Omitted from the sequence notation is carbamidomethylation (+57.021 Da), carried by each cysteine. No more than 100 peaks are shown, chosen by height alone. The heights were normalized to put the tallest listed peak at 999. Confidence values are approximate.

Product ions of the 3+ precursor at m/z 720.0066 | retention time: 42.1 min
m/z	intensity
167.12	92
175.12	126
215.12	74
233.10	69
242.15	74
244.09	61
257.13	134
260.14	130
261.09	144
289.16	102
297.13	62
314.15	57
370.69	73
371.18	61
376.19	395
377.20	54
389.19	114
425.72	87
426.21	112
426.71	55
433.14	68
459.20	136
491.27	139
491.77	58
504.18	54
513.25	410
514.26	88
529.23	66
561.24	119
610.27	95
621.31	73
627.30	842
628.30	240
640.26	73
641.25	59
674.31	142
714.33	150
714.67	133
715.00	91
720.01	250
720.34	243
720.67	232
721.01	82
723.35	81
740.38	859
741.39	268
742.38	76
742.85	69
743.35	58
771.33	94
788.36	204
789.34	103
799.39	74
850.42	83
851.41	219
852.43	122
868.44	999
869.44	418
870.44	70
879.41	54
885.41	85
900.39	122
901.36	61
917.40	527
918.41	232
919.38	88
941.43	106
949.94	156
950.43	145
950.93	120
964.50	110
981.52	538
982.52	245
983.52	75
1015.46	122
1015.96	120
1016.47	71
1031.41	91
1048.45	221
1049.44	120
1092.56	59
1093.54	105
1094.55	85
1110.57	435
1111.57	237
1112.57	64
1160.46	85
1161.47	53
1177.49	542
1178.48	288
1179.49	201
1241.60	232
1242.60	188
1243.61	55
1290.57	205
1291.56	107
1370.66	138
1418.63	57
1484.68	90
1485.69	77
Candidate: KMEGDLNEMEIQLNHSNR (confident)
Modified residues: none
Elemental formula: C87H144N28O32S2
Precursor error: +1.7 ppm
Matched intensity: 92%
Bond coverage: 16 of 17
Precursor neutral mass: 2156.998 Da
Order not shown by the fragments: G4-D5
Interpreted peaks: 175.12 y1, 233.10 int(ME-CO), 242.15 int(IQ), 244.09 int(NE), 257.13 y4^2+, 260.14 b2, 261.09 int(ME), 289.16 y2, 314.15 y5^2+, 370.69 y6^2+, 371.18 b3-H2O, 376.19 y3, 377.20 y3 iso1, 389.19 b3, 425.72 y7-H2O^2+, 426.21 y7-NH3^2+, 426.71 y7-NH3^2+ iso1, 433.14 int(MEGD), 459.20 b8^2+, 491.27 y8^2+, 491.77 y8^2+ iso1, 504.18 int(NEME), 513.25 y4, 514.26 y4 iso1, 561.24 b5, 610.27 y5-NH3, 621.31 y10^2+, 627.30 y5, 628.30 y5 iso1, 674.31 b6, 714.33 precursor-NH3^3+, 714.67 precursor-NH3^3+ iso1, 715.00 precursor-NH3^3+ iso2, 720.01 precursor^3+, 720.34 precursor^3+ iso1, 720.67 precursor^3+ iso2, 721.01 precursor^3+ iso3, 723.35 y6-NH3, 740.38 y6, 741.39 y6 iso1, 742.38 y6 iso2, 742.85 y12^2+, 743.35 y12^2+ iso1, 771.33 b7-NH3, 788.36 b7, 799.39 y13^2+, 850.42 y7-H2O, 851.41 y7-NH3, 868.44 y7, 869.44 y7 iso1, 870.44 y7 iso2, 885.41 y15^2+, 900.39 b8-NH3, 917.40 b8, 918.41 b8 iso1, 941.43 y16-NH3^2+, 949.94 y16^2+, 964.50 y8-NH3, 981.52 y8, 982.52 y8 iso1, 983.52 y8 iso2, 1015.46 y17^2+, 1015.96 y17^2+ iso1, 1016.47 y17^2+ iso2, 1031.41 b9-NH3, 1048.45 b9, 1049.44 b9 iso1, 1092.56 y9-H2O, 1093.54 y9-NH3, 1110.57 y9, 1111.57 y9 iso1, 1112.57 y9 iso2, 1160.46 b10-NH3, 1161.47 b10-NH3 iso1, 1177.49 b10, 1178.48 b10 iso1, 1179.49 b10 iso2, 1241.60 y10, 1242.60 y10 iso1, 1243.61 y10 iso2, 1290.57 b11, 1370.66 y11, 1418.63 b12, 1484.68 y12, 1485.69 y12 iso1

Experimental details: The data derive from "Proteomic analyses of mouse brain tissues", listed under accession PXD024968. The sample was prepared from Mus musculus. Digestion: trypsin. MS2 spectra: HCD, acquired on Q Exactive HF.